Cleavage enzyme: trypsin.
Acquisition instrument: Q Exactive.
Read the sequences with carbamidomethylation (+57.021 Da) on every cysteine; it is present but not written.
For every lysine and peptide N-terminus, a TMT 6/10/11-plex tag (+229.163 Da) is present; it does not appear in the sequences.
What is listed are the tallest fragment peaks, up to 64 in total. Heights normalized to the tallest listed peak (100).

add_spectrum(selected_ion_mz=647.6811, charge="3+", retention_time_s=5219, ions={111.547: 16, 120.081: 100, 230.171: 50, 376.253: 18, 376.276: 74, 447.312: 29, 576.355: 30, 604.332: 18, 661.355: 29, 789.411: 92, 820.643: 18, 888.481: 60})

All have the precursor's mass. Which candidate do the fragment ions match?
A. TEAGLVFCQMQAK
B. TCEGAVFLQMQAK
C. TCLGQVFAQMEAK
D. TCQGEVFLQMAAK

C, peptide TCLGQVFAQMEAK. Looking at matched b and y ions, we get 2 for A, 2 for B, 7 for C and 2 for D.

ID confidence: 99%
Labelled peaks:
y1+ 376.276
y2+ 447.312
y3+ 576.355
b3+ 604.332
b4+ 661.355
b5+ 789.411
b6+ 888.481
imm F 120.081
whole tag 230.171